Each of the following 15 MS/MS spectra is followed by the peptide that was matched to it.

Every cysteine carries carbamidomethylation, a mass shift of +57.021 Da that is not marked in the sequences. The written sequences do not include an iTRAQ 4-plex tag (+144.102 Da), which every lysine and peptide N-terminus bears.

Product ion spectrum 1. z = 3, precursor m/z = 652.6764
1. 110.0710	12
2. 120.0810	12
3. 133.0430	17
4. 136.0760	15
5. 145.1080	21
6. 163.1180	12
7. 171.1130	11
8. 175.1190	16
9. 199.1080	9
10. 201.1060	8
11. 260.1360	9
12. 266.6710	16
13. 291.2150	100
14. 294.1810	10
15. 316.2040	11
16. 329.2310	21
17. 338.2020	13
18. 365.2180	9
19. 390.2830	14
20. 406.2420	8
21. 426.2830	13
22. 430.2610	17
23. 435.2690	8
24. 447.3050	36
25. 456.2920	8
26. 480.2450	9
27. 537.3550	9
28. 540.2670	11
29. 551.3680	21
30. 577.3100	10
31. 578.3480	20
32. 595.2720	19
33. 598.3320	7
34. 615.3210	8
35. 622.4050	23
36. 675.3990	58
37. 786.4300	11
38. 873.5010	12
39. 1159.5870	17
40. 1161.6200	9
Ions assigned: 291.22 = y1; 390.28 = y2; 447.31 = y3; 578.35 = y4; 675.40 = y5; 338.20 = y5^2; 873.50 = y7; 329.23 = b2; 426.28 = b3; 622.41 = b5; 171.11 = int(VA); 199.11 = int(PT); 294.18 = int(PPV); 365.22 = int(PPVA); 480.25 = int(PPVAD); 595.27 = int(PPVADD); 133.04 = Imm-C(cam); 145.11 = intact tag
Candidate: ALPPVADDCPTPMGVK
Posterior probability: 99%
Runners-up: none found

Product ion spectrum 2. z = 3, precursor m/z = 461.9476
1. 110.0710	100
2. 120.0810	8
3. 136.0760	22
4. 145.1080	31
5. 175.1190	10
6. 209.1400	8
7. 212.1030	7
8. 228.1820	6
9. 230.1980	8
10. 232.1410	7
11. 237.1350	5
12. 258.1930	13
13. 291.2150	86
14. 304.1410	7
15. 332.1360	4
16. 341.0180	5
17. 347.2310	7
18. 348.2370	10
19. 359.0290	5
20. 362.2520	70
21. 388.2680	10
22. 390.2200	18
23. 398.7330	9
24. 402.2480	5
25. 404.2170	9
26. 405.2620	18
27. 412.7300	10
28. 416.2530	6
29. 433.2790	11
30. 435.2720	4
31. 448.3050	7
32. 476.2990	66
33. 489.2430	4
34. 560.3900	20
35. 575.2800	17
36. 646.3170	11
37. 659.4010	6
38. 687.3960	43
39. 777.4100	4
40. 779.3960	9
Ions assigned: 291.22 = y1; 362.25 = y2; 560.39 = y4; 258.19 = b1; 405.26 = b2; 476.30 = b3; 687.40 = b5; 412.73 = b6^2; 404.22 = b6-NH3^2; 230.20 = a1; 448.31 = a3; 659.40 = a5; 209.14 = int(HV-CO); 212.10 = int(PN); 237.14 = int(HV); 110.07 = Imm-H; 120.08 = Imm-F; 145.11 = intact tag
Candidate: IFAPNHVVAK
Posterior probability: 99%
Runners-up: none found

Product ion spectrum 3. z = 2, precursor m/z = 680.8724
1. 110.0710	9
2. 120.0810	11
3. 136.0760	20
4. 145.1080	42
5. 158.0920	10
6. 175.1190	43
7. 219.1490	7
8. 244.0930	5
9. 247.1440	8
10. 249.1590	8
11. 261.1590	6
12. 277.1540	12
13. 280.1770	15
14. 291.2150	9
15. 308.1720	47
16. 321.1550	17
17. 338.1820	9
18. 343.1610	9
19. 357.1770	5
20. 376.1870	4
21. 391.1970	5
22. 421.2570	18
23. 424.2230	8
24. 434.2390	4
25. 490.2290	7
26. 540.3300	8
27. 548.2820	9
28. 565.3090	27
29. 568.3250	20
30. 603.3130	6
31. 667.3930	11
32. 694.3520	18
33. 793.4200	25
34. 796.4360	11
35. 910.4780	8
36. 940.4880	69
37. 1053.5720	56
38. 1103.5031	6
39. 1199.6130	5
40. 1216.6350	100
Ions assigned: 175.12 = y1; 338.18 = y2; 565.31 = y4; 694.35 = y5; 793.42 = y6; 940.49 = y7; 1053.57 = y8; 308.17 = b1; 421.26 = b2; 568.33 = b3; 667.39 = b4; 796.44 = b5; 910.48 = b6; 158.09 = y1-NH3; 321.16 = y2-NH3; 434.24 = y3-NH3; 548.28 = y4-NH3; 280.18 = a1; 540.33 = a3; 219.15 = int(FV-CO); 244.09 = int(EN); 247.14 = int(FV); 249.16 = int(LY-CO); 261.16 = int(IF); 277.15 = int(LY); 343.16 = int(VEN); 357.18 = int(ENL); 376.19 = int(FVE); 391.20 = int(NLY); 490.23 = int(FVEN); 120.08 = Imm-F; 136.08 = Imm-Y; 145.11 = intact tag
Candidate: YIFVENLYR
Posterior probability: 99%
Runners-up: none found

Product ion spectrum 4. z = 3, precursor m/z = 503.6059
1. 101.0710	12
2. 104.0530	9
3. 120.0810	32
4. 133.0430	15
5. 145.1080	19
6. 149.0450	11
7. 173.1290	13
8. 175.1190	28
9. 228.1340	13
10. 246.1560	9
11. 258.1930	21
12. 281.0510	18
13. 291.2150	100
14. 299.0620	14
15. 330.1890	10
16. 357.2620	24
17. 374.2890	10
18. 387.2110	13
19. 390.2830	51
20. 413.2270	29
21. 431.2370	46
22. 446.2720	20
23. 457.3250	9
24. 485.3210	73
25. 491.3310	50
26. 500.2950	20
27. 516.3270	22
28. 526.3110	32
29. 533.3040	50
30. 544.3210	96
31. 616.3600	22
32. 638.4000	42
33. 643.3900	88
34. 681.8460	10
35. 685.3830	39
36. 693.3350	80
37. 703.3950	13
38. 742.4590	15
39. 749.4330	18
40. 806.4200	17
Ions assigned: 175.12 = y1; 246.16 = y2; 446.27 = y4; 533.30 = y5; 693.34 = y6; 806.42 = y7; 258.19 = b1; 357.26 = b2; 485.32 = b3; 616.36 = b4; 703.40 = b5; 685.38 = b5-H2O; 457.33 = a3; 101.07 = Imm-Q; 104.05 = Imm-M; 133.04 = Imm-C(cam); 145.11 = intact tag
Candidate: LVQMSICSSLAR
Posterior probability: 99%
Runners-up: none found

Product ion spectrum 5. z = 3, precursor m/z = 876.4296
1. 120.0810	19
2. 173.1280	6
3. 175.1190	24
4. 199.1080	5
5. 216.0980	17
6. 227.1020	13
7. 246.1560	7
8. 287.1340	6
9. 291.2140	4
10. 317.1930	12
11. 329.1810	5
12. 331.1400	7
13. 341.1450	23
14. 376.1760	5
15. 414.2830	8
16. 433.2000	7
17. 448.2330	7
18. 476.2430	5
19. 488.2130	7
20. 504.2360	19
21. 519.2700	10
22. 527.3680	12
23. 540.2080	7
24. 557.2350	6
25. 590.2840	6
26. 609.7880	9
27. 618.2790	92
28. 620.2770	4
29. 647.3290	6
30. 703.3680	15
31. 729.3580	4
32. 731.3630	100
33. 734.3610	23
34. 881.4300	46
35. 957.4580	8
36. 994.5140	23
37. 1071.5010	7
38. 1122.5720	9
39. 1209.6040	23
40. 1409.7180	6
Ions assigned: 175.12 = y1; 246.16 = y2; 317.19 = y3; 448.23 = y4; 519.27 = y5; 647.33 = y6; 734.36 = y7; 881.43 = y8; 994.51 = y9; 1122.57 = y10; 1209.60 = y11; 1409.72 = y13; 376.18 = b2; 433.20 = b3; 504.24 = b4; 618.28 = b5; 731.36 = b6; 957.46 = b8; 1071.50 = b9; 476.24 = a4; 590.28 = a5; 703.37 = a6; 199.11 = int(PE-CO); 216.10 = int(SQ); 227.10 = int(PE); 287.13 = int(SQA); 329.18 = int(ISQ); 341.15 = int(PEN); 488.21 = int(PENF); 120.08 = Imm-F
Candidate: ACGANLPENFSISQIFSQAMAAR
Posterior probability: 99%
Runners-up: none found

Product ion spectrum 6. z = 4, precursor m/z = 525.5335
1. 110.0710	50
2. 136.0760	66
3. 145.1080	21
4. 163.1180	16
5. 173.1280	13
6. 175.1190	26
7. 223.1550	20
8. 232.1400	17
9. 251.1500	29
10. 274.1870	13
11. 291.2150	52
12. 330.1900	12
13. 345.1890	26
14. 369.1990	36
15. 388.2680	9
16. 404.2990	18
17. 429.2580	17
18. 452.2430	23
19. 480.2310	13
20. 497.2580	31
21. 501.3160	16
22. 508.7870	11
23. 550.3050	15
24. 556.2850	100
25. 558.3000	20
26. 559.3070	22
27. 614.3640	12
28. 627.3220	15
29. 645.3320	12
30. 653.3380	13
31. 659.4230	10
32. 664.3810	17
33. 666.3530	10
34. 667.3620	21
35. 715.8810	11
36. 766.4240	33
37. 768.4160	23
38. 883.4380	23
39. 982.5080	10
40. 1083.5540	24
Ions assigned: 175.12 = y1; 232.14 = y2; 369.20 = y3; 497.26 = y4; 667.36 = y6; 768.42 = y7; 883.44 = y8; 982.51 = y9; 1083.55 = y10; 345.19 = b2; 556.29 = b4; 653.34 = b5; 766.42 = b6; 452.24 = b7^2; 508.79 = b8^2; 559.31 = b9^2; 666.35 = b11^2; 480.23 = y4-NH3; 550.31 = b9-H2O^2; 223.16 = int(IH-CO); 251.15 = int(IH); 110.07 = Imm-H; 145.11 = intact tag
Candidate: EAPNPIHLTVDTGLQHGR
Posterior probability: 99%
Runners-up: none found

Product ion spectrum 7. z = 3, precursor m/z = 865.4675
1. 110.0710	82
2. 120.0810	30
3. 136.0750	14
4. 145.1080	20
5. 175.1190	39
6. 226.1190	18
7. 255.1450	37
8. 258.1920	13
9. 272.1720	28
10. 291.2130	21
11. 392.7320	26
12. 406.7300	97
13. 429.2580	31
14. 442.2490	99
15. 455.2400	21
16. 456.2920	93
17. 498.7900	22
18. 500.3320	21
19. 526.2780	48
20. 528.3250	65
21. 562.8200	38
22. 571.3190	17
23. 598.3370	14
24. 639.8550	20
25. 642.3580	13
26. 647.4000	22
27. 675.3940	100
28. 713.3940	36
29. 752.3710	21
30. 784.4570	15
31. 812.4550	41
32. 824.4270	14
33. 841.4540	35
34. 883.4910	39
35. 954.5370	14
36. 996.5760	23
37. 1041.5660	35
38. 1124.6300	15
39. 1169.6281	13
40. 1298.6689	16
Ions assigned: 175.12 = y1; 272.17 = y2; 456.29 = y4; 571.32 = y5; 642.36 = y6; 713.39 = y7; 841.45 = y8; 954.54 = y9; 1041.57 = y10; 1169.63 = y11; 1298.67 = y12; 258.19 = b1; 429.26 = b3; 528.33 = b4; 675.39 = b5; 812.46 = b6; 406.73 = b6^2; 883.49 = b7; 442.25 = b7^2; 996.58 = b8; 498.79 = b8^2; 1124.63 = b9; 562.82 = b9^2; 598.34 = b10^2; 255.15 = y2-NH3; 824.43 = y8-NH3; 639.86 = b11-H2O^2; 500.33 = a4; 647.40 = a5; 784.46 = a6; 455.24 = int(VFHA); 110.07 = Imm-H; 120.08 = Imm-F; 145.11 = intact tag
Candidate: LGNVFHAIQATEQSIQAADLAPR
Posterior probability: 99%
Runners-up: none found

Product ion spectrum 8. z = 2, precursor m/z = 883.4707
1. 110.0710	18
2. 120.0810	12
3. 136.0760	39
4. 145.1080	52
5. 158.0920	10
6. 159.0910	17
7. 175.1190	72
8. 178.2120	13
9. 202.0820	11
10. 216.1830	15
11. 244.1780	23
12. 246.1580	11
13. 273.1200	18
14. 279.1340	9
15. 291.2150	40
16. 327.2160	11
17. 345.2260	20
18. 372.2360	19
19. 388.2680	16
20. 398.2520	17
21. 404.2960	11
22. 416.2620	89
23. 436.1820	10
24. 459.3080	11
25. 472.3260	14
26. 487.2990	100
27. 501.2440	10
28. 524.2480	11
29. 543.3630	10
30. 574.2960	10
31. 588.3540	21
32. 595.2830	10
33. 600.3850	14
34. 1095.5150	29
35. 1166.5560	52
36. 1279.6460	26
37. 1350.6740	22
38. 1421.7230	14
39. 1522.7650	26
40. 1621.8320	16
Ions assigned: 175.12 = y1; 524.25 = y4; 595.28 = y5; 1095.52 = y9; 1166.56 = y10; 1279.65 = y11; 1350.67 = y12; 1421.72 = y13; 1522.77 = y14; 244.18 = b1; 345.23 = b2; 416.26 = b3; 487.30 = b4; 600.39 = b5; 158.09 = y1-NH3; 273.12 = y2-NH3; 436.18 = y3-NH3; 327.22 = b2-H2O; 398.25 = b3-H2O; 216.18 = a1; 388.27 = a3; 459.31 = a4; 202.08 = int(SN); 501.24 = int(SNIW); 136.08 = Imm-Y; 159.09 = Imm-W; 145.11 = intact tag
Candidate: VTAAIASNIWAAYDR
Posterior probability: 99%
Runners-up: none found

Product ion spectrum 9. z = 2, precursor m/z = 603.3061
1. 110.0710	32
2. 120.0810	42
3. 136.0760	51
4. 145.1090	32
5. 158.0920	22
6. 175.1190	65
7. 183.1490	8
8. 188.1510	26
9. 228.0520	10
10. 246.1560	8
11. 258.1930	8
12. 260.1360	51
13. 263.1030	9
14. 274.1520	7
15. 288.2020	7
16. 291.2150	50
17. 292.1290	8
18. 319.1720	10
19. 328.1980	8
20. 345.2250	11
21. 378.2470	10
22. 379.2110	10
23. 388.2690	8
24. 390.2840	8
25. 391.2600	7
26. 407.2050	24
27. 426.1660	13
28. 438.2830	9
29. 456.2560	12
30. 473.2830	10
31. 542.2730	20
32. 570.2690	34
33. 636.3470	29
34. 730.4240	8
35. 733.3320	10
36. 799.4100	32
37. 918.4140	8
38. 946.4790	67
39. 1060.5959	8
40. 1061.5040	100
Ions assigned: 175.12 = y1; 288.20 = y2; 345.23 = y3; 473.28 = y4; 636.35 = y5; 799.41 = y6; 946.48 = y7; 260.14 = b1; 407.21 = b2; 570.27 = b3; 733.33 = b4; 918.41 = b6; 158.09 = y1-NH3; 328.20 = y3-NH3; 456.26 = y4-NH3; 379.21 = a2; 542.27 = a3; 292.13 = int(YQ); 120.08 = Imm-F; 136.08 = Imm-Y; 145.11 = intact tag
Candidate: DFYYQGLR
Posterior probability: 99%
Runners-up: none found

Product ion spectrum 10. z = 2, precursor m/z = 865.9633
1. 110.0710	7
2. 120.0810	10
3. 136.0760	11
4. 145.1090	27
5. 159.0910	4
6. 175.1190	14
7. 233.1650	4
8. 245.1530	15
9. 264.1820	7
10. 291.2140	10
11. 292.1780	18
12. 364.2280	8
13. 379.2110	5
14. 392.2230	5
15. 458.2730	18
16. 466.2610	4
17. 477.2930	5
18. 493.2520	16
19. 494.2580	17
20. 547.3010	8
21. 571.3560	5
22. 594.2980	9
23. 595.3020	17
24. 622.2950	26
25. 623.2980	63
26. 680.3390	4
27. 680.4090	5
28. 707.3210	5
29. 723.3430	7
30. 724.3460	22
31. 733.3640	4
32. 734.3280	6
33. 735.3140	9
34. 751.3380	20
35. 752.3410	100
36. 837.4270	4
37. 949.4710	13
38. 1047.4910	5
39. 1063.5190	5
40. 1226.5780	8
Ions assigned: 175.12 = y1; 547.30 = y4; 733.36 = y6; 1047.49 = y9; 458.27 = b3; 571.36 = b4; 145.11 = intact tag
Candidate: VVDLLAQDADIVCR
Posterior probability: 90%
Runners-up: none found

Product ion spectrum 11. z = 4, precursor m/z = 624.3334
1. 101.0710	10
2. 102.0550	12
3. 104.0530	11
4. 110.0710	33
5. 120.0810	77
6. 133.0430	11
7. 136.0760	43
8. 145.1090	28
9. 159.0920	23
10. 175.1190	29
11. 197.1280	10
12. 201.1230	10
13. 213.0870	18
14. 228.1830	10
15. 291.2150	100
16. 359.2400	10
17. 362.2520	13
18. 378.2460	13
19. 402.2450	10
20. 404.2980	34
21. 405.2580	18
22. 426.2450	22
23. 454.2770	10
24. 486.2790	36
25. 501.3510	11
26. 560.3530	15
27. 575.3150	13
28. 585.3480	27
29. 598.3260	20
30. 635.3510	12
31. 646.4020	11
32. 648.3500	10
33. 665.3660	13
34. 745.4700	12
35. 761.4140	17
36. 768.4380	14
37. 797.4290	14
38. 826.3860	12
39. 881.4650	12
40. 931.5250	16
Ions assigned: 291.22 = y1; 405.26 = y2; 635.35 = y4; 486.28 = b4; 585.35 = b5; 797.43 = b7; 101.07 = Imm-Q; 102.06 = Imm-E; 104.05 = Imm-M; 136.08 = Imm-Y; 145.11 = intact tag
Candidate: GLGNVPDVYSQVMLLETENK
Posterior probability: 90%
Runners-up: none found

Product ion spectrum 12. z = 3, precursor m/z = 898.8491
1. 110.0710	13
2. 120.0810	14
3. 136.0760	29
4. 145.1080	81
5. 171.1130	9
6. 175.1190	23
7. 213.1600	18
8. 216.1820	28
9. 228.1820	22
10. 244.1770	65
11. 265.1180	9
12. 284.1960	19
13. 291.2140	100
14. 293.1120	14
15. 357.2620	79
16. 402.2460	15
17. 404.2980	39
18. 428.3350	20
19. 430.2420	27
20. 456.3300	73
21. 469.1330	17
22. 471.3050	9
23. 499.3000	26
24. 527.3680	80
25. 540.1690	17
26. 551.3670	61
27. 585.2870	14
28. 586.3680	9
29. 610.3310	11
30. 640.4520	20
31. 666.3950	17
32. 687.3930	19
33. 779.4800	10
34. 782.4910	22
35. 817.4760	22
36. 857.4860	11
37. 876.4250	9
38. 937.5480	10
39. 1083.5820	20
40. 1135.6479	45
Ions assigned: 291.21 = y1; 404.30 = y2; 551.37 = y3; 666.40 = y4; 779.48 = y5; 937.55 = y7; 1135.65 = y9; 817.48 = y12^2; 244.18 = b1; 357.26 = b2; 456.33 = b3; 527.37 = b4; 640.45 = b5; 216.18 = a1; 428.34 = a3; 171.11 = int(VA); 213.16 = int(LV); 265.12 = int(YE-CO); 284.20 = int(LVA); 293.11 = int(YE); 402.25 = int(EK); 471.31 = int(KPT); 499.30 = int(PEK); 585.29 = int(PTSALD); 120.08 = Imm-F; 136.08 = Imm-Y; 145.11 = intact tag
Candidate: VLVALYEEPEKPTSALDFLK
Posterior probability: 99%
Runners-up: none found

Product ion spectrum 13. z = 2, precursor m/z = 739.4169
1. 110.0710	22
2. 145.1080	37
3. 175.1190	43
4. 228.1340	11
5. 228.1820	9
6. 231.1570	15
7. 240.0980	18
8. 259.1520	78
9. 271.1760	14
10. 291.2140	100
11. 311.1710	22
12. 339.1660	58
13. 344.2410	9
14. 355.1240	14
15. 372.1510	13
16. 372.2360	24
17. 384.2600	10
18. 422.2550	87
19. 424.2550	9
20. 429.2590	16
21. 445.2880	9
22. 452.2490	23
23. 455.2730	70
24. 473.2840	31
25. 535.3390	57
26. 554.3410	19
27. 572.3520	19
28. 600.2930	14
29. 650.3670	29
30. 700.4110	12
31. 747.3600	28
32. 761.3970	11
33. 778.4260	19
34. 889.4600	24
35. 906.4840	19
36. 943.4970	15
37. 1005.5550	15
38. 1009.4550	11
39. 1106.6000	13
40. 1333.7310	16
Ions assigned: 291.21 = y1; 422.26 = y2; 535.34 = y3; 650.37 = y4; 778.43 = y5; 906.48 = y6; 1005.56 = y7; 1106.60 = y8; 259.15 = b1; 372.24 = b2; 473.28 = b3; 572.35 = b4; 700.41 = b5; 943.50 = b7; 761.40 = y5-NH3; 889.46 = y6-NH3; 455.27 = b3-H2O; 554.34 = b4-H2O; 231.16 = a1; 344.24 = a2; 445.29 = a3; 228.13 = int(VQ); 372.15 = int(QQD); 145.11 = intact tag
Candidate: NLTVQQDIMK
Posterior probability: 99%
Runners-up: none found

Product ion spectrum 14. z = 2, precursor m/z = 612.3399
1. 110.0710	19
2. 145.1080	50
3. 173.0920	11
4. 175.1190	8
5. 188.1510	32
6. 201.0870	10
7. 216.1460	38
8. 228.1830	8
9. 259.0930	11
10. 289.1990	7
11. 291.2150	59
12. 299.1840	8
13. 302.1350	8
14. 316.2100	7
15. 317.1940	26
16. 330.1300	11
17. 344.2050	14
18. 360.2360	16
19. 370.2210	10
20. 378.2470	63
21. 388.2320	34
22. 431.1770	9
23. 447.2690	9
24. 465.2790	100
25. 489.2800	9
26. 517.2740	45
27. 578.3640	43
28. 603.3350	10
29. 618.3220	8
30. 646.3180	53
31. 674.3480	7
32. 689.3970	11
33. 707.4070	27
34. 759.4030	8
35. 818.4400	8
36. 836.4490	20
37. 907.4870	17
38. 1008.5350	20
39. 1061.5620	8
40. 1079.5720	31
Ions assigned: 291.22 = y1; 378.25 = y2; 465.28 = y3; 578.36 = y4; 707.41 = y5; 836.45 = y6; 907.49 = y7; 1008.54 = y8; 216.15 = b1; 317.19 = b2; 388.23 = b3; 517.27 = b4; 646.32 = b5; 759.40 = b6; 447.27 = y3-H2O; 689.40 = y5-H2O; 818.44 = y6-H2O; 299.18 = b2-H2O; 370.22 = b3-H2O; 188.15 = a1; 289.20 = a2; 360.24 = a3; 489.28 = a4; 618.32 = a5; 603.34 = precursor-H2O^2; 173.09 = int(TA); 201.09 = int(AE); 259.09 = int(EE); 302.14 = int(TAE); 330.13 = int(AEE); 431.18 = int(TAEE); 145.11 = intact tag
Candidate: ATAEEISSK
Posterior probability: 99%
Runners-up: none found

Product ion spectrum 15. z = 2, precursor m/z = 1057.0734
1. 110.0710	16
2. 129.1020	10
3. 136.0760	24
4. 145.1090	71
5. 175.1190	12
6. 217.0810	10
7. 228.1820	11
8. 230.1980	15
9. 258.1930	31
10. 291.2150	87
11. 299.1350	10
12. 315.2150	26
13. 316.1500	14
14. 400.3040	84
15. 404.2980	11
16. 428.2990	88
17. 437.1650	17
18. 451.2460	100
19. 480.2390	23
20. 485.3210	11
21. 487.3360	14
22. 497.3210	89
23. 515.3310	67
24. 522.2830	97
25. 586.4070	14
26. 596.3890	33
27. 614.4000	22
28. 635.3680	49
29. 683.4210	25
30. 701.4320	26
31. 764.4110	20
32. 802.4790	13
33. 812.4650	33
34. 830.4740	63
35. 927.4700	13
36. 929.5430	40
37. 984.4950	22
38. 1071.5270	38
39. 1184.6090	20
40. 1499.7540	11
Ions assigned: 291.22 = y1; 451.25 = y2; 522.28 = y3; 635.37 = y4; 764.41 = y5; 927.47 = y6; 984.50 = y7; 1071.53 = y8; 1184.61 = y9; 1499.75 = y12; 258.19 = b1; 315.22 = b2; 428.30 = b3; 515.33 = b4; 614.40 = b5; 701.43 = b6; 830.47 = b7; 929.54 = b8; 497.32 = b4-H2O; 596.39 = b5-H2O; 683.42 = b6-H2O; 812.47 = b7-H2O; 230.20 = a1; 400.30 = a3; 487.34 = a4; 586.41 = a5; 802.48 = a7; 217.08 = int(SE); 316.15 = int(VSE); 437.17 = int(SGYE); 136.08 = Imm-Y; 145.11 = intact tag
Candidate: IGLSVSEVISGYEIACK
Posterior probability: 99%
Runners-up: none found

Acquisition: Material from Mus musculus was analysed. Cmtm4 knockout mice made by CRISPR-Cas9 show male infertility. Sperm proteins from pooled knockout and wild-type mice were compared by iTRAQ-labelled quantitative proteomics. Sample conditions: material: sperm; itraq mix: Cmtm4 knockout and wild type. The enzyme used for digestion was trypsin. Acquired on Q Exactive.